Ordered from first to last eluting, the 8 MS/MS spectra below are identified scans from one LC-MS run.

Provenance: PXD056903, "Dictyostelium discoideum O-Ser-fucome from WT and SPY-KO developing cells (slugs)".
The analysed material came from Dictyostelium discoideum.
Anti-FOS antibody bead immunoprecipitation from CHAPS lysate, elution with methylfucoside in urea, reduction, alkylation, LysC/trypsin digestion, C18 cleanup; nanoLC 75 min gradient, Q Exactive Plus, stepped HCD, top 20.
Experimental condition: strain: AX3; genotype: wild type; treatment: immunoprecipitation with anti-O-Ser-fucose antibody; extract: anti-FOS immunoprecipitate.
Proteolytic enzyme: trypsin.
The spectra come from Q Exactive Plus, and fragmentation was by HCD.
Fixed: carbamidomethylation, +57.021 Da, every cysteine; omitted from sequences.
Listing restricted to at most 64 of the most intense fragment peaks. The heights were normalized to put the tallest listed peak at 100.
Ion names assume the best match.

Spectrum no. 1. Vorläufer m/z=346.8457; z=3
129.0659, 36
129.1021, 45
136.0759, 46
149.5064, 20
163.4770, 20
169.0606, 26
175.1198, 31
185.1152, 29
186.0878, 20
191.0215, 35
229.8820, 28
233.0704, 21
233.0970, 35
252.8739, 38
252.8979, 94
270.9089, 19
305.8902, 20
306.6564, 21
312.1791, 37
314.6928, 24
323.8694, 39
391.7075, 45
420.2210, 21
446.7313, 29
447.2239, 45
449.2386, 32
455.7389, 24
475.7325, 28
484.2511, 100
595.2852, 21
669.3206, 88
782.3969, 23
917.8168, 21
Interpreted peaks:
ion	m/z
b2	129.0659
immonium Y	136.0759
y1	175.1198
internal GQ	186.0878
y4(2+)	306.6564
y2	312.1791
y6(2+)	391.7075
y7-NH3(2+)	447.2239
y3	449.2386
y7(2+)	455.7389
y8-NH3(2+)	475.7325
y8(2+)	484.2511
y4-NH3	595.2852
y5	669.3206
y6	782.3969
Putative peptide: AGQLGYHHR, probability 99%

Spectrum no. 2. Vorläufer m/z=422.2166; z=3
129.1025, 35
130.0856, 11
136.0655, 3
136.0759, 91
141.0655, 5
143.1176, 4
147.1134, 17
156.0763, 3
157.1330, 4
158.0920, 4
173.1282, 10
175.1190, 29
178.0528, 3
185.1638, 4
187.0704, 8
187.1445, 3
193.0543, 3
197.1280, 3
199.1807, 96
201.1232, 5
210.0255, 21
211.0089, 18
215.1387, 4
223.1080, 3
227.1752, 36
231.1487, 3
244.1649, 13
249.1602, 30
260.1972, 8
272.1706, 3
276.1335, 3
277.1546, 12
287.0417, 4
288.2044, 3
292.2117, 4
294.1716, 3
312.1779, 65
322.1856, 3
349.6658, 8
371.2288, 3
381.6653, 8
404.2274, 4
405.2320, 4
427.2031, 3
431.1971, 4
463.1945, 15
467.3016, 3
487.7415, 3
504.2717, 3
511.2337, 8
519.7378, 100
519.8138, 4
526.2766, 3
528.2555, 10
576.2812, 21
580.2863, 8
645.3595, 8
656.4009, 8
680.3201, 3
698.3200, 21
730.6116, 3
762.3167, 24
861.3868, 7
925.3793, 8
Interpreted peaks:
ion	m/z
immonium Y	136.0759
y1-NH3	158.0920
y1	175.1190
a2	199.1807
b2	227.1752
internal LY-CO	249.1602
internal LY	277.1546
y2	312.1779
y6-CH4SO(2+)	349.6658
y6(2+)	381.6653
y3	427.2031
y7-CH4SO(2+)	431.1971
y7(2+)	463.1945
y8-CH4SO(2+)	487.7415
y4-NH3	511.2337
y8(2+)	519.7378
y4	528.2555
y9(2+)	576.2812
y6-CH4SO	698.3200
y6	762.3167
y7-CH4SO	861.3868
y7	925.3793
Putative peptide: IILYSM[Oxidation]TDHR, probability 99%

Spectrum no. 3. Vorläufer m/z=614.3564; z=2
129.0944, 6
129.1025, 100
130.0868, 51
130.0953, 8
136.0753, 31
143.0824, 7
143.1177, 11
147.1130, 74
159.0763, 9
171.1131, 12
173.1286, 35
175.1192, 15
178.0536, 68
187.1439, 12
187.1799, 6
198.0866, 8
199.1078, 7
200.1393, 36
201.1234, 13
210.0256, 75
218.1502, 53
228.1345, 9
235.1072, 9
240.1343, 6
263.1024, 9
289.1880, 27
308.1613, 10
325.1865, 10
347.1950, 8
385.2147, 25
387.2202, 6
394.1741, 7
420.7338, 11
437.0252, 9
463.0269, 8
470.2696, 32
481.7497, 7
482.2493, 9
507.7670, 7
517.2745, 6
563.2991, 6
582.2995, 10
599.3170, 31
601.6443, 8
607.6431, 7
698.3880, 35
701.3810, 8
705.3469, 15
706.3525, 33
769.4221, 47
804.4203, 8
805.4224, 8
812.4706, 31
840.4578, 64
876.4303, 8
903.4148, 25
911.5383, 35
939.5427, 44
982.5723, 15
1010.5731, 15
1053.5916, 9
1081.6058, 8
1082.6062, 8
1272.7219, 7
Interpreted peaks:
ion	m/z
y1-H2O	129.1025
y1-NH3	130.0868
internal AA	143.0824
internal VA-CO	143.1177
y1	147.1130
internal VA	171.1131
y2-H2O	200.1393
y2-NH3	201.1234
y2	218.1502
y3	289.1880
b7(2+)	385.2147
b8(2+)	420.7338
b4	470.2696
b5	599.3170
b6	698.3880
b7	769.4221
a8	812.4706
b8	840.4578
a10	982.5723
b10	1010.5731
y11-H2O	1053.5916
b11	1081.6058
b11 M+1	1082.6062
Putative peptide: RIAEEVAAVAAK, probability 99%

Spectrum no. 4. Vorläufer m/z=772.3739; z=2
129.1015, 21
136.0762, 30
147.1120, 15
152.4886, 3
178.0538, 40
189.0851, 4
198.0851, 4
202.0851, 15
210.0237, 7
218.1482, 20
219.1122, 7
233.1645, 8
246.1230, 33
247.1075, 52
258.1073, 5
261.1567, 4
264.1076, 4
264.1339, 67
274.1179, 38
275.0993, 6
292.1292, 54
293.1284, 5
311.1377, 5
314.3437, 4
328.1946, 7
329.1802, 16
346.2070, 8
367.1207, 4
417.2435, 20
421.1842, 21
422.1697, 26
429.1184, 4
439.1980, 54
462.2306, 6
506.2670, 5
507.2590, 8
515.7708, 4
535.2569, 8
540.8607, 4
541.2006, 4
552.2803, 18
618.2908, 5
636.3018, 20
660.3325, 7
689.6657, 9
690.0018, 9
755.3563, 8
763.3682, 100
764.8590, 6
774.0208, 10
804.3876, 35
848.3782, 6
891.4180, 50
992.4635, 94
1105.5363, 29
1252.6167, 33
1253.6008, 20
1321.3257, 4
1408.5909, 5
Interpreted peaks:
ion	m/z
y1-H2O	129.1015
immonium Y	136.0762
y1	147.1120
internal TS	189.0851
y2	218.1482
a2	264.1339
b2-H2O	274.1179
b2-NH3	275.0993
b2	292.1292
internal YF	311.1377
y3-NH3	329.1802
y3	346.2070
y4	417.2435
b3-H2O	421.1842
b3-NH3	422.1697
b3	439.1980
b4-NH3	535.2569
b4	552.2803
y12-NH3(2+)	618.2908
b5-NH3	636.3018
y6	660.3325
p-H2O(2+)	763.3682
y8	804.3876
y9	891.4180
y10	992.4635
y11	1105.5363
y12	1252.6167
Putative peptide: QYFITSGSNEAQAK, probability 99%

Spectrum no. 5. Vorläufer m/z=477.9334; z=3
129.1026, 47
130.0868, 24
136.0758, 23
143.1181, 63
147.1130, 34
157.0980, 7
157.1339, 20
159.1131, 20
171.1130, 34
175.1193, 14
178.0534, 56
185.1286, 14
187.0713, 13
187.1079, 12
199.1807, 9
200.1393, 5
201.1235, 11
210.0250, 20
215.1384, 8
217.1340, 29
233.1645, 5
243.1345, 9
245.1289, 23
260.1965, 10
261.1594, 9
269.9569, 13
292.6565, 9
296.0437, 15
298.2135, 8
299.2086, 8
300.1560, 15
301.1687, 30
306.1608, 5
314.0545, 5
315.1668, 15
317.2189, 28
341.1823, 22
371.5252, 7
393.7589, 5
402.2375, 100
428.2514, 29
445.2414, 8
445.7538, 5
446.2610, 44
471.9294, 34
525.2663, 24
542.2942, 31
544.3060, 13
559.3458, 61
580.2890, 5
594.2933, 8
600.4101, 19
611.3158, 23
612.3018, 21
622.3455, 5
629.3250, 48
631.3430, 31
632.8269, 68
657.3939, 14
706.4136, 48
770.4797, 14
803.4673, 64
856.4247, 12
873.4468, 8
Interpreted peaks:
ion	m/z
y1-H2O	129.1026
y1-NH3	130.0868
internal AV-CO	143.1181
y1	147.1130
y3(2+)	159.1131
internal AV	171.1130
internal EG	187.0713
b2	200.1393
internal IE-CO	215.1384
internal PF-CO	217.1340
internal FI-CO	233.1645
internal IE	243.1345
internal PF	245.1289
y2	260.1965
internal FI	261.1594
b3	299.2086
internal AVE	300.1560
b6-H2O(2+)	306.1608
b6(2+)	315.1668
y3	317.2189
y7(2+)	402.2375
b4	428.2514
y8(2+)	445.7538
y4	446.2610
p-H2O(3+)	471.9294
b5-NH3	525.2663
b5	542.2942
y5	559.3458
b6-H2O	611.3158
b6-NH3	612.3018
b6	629.3250
y6	706.4136
y7	803.4673
b8-NH3	856.4247
b8	873.4468
Putative peptide: KAVENSPFIEGLK, probability 99%

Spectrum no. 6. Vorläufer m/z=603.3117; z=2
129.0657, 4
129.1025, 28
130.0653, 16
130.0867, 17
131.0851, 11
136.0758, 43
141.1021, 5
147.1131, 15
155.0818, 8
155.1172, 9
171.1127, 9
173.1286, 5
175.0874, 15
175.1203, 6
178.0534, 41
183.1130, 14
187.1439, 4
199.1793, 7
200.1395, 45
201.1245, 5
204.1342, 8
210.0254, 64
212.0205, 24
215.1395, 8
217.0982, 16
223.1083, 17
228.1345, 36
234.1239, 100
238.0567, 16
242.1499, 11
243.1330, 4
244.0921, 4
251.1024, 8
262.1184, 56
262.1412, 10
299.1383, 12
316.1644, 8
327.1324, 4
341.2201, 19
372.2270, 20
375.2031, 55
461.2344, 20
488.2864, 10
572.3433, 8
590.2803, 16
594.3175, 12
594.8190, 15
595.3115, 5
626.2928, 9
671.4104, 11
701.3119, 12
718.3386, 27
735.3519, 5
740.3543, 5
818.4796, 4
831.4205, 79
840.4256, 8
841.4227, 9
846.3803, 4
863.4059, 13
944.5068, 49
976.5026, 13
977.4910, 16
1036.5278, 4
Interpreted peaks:
ion	m/z
y1-H2O	129.1025
y1-NH3	130.0867
y1	147.1131
a2	234.1239
internal LQ	242.1499
internal QD	244.0921
b2	262.1184
y2	262.1412
b3	375.2031
y4	461.2344
b4	488.2864
y5	590.2803
y6-NH3	701.3119
y6	718.3386
y7	831.4205
y8	944.5068
Putative peptide: NFILQEAQDK, probability 99%

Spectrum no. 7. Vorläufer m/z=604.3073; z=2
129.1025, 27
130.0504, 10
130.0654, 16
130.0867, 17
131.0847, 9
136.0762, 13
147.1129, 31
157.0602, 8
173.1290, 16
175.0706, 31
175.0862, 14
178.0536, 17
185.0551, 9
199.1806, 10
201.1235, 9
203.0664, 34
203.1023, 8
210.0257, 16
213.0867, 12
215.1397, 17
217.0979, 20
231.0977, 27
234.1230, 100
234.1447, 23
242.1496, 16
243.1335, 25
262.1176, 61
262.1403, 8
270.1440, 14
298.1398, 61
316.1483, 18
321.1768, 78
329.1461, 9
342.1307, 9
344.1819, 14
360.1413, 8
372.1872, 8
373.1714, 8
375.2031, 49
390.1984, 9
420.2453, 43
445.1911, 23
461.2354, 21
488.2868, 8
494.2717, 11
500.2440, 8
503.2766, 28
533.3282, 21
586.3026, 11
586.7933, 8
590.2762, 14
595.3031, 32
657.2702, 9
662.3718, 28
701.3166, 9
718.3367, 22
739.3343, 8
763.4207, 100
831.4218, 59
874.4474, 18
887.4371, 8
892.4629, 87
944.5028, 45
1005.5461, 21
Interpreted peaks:
ion	m/z
y1-H2O	129.1025
y1-NH3	130.0867
y1	147.1129
internal SL-CO	173.1290
a2	175.0706
b2-H2O	185.0551
internal SL	201.1235
b2	203.0664
internal ET-CO	203.1023
internal ET-H2O	213.0867
internal LE-CO	215.1397
internal ET	231.0977
y2	234.1447
internal LE	243.1335
b3-H2O	298.1398
b3	316.1483
y3	321.1768
internal ETE-H2O	342.1307
internal LET	344.1819
internal ETE	360.1413
y4	420.2453
b4	445.1911
y9-H2O(2+)	494.2717
y9(2+)	503.2766
y5	533.3282
p-H2O(2+)	595.3031
b6-H2O	657.2702
y6	662.3718
y7	763.4207
y8-H2O	874.4474
b8	887.4371
y8	892.4629
y9	1005.5461
Putative peptide: DSLETEIVSSK, probability 99%
Probably mixed in: NFILQEAQDK (2+, m/z 603.31): b2 262.1176, y2 262.1403, b3 375.2031, y3 390.1984, y4 461.2354, b4 488.2868, y5 590.2762, y6 718.3367, y7 831.4218, y8 944.5028

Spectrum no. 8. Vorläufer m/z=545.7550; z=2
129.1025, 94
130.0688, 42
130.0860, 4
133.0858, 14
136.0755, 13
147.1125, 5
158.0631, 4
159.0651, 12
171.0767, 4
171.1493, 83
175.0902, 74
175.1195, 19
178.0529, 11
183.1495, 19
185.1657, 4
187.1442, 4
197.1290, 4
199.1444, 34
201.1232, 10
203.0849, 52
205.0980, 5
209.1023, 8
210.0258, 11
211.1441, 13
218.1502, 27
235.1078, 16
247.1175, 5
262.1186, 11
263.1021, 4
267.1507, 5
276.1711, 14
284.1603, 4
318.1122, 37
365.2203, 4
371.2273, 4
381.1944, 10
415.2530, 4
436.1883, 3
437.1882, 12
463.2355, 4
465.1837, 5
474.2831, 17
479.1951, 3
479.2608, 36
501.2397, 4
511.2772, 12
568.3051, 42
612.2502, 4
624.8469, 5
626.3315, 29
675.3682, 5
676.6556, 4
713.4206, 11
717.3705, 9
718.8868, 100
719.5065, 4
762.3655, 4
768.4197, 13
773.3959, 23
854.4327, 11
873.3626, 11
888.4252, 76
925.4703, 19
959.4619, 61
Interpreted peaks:
ion	m/z
a2	175.0902
y2-NH3	201.1232
b2	203.0849
y2	218.1502
internal FGG	262.1186
b3	318.1122
y3	365.2203
a4	437.1882
b4	465.1837
y5	479.2608
b5	612.2502
y6	626.3315
y7	773.3959
b8	873.3626
y8	888.4252
y9	959.4619
Putative peptide: MADFFGGFKA, probability 99%